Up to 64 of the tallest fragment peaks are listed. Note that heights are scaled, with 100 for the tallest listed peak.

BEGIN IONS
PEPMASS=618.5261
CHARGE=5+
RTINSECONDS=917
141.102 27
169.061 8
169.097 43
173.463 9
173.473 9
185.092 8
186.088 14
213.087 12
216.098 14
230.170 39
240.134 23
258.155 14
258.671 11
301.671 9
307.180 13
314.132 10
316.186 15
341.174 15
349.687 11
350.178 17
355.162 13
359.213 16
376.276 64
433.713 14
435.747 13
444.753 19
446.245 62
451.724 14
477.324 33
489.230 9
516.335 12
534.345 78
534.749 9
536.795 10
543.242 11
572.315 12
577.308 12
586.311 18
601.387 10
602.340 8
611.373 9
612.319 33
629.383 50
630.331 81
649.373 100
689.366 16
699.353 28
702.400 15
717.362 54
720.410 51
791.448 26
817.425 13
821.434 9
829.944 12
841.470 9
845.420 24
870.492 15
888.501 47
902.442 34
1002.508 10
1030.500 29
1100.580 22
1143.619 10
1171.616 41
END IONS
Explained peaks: int. AP-CO (141.102) | int. AP (169.097) | int. SP (185.092) | int. QG (186.088) | int. PD (213.087) | int. SQ (216.098) | whole tag (230.170) | int. AAP (240.134) | y3-H2O++ (258.671) | int. PDT (314.132) | y4-H2O++ (316.186) | int. PAAN[Deamidated] (355.162) | b1 (359.213) | y1 (376.276) | y7-H2O++ (435.747) | y7++ (444.753) | b2 (446.245) | y2 (477.324) | y3-H2O (516.335) | y3 (534.345) | int. PDTSAA (543.242) | a4 (602.340) | b4-H2O (612.319) | int. PSSK[TMT6plex] (629.383) | b4 (630.331) | y4 (649.373) | a5 (689.366) | b5-H2O (699.353) | y5-H2O (702.400) | b5 (717.362) | y5 (720.410) | y6 (791.448) | a6 (817.425) | b12-NH3++ (821.434) | b12++ (829.944) | b6 (845.420) | y7-H2O (870.492) | y7 (888.501) | b7 (902.442) | a8 (1002.508) | b8 (1030.500) | y10-NH3 (1100.580)
Best candidate: [TMT6plex]-ESPSSQGQPSSK[TMT6plex]PDTSAAPAAN[Deamidated]GTK[TMT6plex], 99%
Chemical formula: C121[13C]12H217N32[15N]3O48 | Intensity explained: 81% | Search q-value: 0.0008 | Protein's organism: Chaetomium thermophilum | Observed mass: 3087.594 Da | Residues whose order the peaks leave open: P3-S4, P9-K12, P13-A18

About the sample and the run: The biological material was derived from Thermochaetoides thermophila. Recorded for this sample: strain: CGMCC 3.17990; material: mycelium; medium: CCM medium; time: 3 days growth; temperature: 30, 50 and 55 °C mixed in one TMT set; fraction: 4. Digestion was done with trypsin. Run on Q Exactive Plus, fragmented with HCD.